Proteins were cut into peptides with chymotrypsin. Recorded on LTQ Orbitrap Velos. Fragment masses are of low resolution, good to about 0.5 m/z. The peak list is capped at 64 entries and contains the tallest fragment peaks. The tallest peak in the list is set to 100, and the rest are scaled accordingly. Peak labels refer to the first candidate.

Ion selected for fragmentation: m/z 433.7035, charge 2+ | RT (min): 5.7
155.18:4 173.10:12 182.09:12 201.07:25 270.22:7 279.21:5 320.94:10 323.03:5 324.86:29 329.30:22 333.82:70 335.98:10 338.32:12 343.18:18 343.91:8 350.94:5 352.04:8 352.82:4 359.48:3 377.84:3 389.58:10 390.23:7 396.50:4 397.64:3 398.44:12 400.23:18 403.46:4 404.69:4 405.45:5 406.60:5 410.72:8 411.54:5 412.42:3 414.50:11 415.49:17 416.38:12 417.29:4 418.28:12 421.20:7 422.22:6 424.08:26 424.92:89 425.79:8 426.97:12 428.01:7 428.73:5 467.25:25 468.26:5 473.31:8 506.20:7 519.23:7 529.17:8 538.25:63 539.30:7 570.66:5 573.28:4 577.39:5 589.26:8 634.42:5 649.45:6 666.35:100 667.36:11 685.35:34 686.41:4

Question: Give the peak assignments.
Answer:
| m/z | ion |
|---|---|
| 182.09 | y1+ |
| 338.32 | y2+ |
| 467.25 | y3+ |
| 538.25 | y4+ |
| 666.35 | y5+ |
| 333.82 | y5++ |
| 398.44 | y6++ |
| 201.07 | b2+ |
| 329.30 | b3+ |
| 400.23 | b4+ |
| 529.17 | b5+ |
| 685.35 | b6+ |
| 343.18 | b6++ |
| 173.10 | a2+ |
| 424.92 | p-H2O++ |
| 468.26 | y3+ iso1 |
| 539.30 | y4+ iso1 |
| 686.41 | b6+ iso1 |

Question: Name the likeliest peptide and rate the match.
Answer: AEQAERY [0.99]

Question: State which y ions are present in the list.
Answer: y1, y2, y3, y4, y5 and y6.

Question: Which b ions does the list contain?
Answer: b2, b3, b4, b5 and b6.